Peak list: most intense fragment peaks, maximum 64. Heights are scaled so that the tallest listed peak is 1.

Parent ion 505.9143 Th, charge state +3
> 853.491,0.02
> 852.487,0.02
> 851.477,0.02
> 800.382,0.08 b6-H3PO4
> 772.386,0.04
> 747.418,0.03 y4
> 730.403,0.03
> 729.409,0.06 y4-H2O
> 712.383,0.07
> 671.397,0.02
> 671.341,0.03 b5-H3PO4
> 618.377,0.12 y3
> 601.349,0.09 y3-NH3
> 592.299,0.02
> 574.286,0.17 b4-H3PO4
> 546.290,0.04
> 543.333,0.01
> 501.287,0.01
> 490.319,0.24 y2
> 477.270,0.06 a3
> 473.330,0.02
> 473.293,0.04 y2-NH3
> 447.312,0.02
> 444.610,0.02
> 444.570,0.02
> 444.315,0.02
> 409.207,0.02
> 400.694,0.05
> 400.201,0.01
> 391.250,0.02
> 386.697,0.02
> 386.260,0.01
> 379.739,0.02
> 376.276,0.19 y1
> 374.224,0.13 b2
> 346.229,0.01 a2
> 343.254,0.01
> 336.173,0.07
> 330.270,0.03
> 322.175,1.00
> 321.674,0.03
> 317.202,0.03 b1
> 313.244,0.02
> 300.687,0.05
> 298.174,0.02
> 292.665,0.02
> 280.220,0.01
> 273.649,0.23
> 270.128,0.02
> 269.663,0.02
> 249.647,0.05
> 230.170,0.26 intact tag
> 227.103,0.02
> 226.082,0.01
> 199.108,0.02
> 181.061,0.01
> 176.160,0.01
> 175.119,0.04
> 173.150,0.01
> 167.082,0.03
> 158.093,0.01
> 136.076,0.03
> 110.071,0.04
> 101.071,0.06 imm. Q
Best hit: (+229.16)-SGMS(+79.97)PEQNK(+229.16)
Match probability: 0.99
Modifications: a TMT 6/10/11-plex tag on the N-terminus, phosphorylation on S4 and a TMT 6/10/11-plex tag on K9; Monoisotopic mass: 1514.7206 Da; Share of listed intensity explained: 40%; Protein's organism: Rattus norvegicus; Neutral mass: 1514.721 Da; Order taken from the database: M3-P5

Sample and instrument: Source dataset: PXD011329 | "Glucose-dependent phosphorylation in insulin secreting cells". The biological source of the sample is Rattus norvegicus. The study asks how glucose stimulation changes protein phosphorylation and kinase activity over time in insulin-secreting rat beta-cells. INS-1E cells were exposed to high glucose (16.7 mM) or kept at low glucose (2.5 mM) for 5, 30 and 60 min. Samples were TMT10plex-multiplexed, so each run holds several conditions, and both phospho-enriched and non-enriched fractions were analysed. RIPA lysis, TCEP reduction, iodoacetamide alkylation, methanol/chloroform precipitation, trypsin/LysC digestion, TMT10plex labelling and pooling, TiO2 phosphopeptide enrichment; nano RP-LC MS/MS on an LTQ Orbitrap Elite with C18 PepMap columns. Recorded for this sample: strain: INS-1E; material: cell lysate; medium: Krebs-Ringer bicarbonate HEPES buffer; extract: TiO2 phosphopeptide-enriched; multiplexed conditions: high glucose 16.7 mM and low glucose 2.5 mM at 5, 30 and 60 min. enzyme=trypsin. MS instrument: LTQ Orbitrap Elite.